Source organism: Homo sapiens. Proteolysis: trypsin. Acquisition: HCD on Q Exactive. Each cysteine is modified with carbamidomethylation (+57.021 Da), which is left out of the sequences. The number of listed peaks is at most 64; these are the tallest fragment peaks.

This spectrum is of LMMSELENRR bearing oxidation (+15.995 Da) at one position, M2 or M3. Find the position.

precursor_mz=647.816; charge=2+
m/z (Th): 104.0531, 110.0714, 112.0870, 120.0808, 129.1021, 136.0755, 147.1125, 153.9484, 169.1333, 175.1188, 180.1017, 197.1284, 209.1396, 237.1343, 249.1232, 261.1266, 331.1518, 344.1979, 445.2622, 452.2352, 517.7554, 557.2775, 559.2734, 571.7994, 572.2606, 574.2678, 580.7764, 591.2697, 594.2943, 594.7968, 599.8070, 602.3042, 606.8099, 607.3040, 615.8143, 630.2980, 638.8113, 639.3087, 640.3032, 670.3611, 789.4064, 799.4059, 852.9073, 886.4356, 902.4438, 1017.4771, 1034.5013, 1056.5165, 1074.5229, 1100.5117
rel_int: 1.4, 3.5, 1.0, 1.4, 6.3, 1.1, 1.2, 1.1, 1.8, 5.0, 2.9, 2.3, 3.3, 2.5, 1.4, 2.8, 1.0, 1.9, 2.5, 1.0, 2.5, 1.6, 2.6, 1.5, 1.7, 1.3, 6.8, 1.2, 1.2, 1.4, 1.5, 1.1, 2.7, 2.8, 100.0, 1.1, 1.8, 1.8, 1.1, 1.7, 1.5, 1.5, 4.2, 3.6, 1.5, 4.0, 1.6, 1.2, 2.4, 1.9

The modification is assigned to M2: LM(ox)MSELENRR. M2 accounts for b2 at 261.1266, y8++ at 517.7554 and y8 at 1034.5013, which M3 cannot do.

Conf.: very strong
Assigned peaks: imm(M) 104.0531; imm(R-NH3) 112.0870; y1 175.1188; b2-CH4SO 197.1284; b2 261.1266; y5++ 344.1979; y3 445.2622; y7++ 452.2352; y8++ 517.7554; y4-NH3 557.2775; y9-CH4SO++ 559.2734; y9++ 591.2697; precursor-CH4SO++ 615.8143; precursor-H2O++ 638.8113; precursor-H2O++ iso1 639.3087; y5-NH3 670.3611; y6-NH3 799.4059; y7-NH3 886.4356; y8-NH3 1017.4771; y8 1034.5013; b9-CH4SO 1056.5165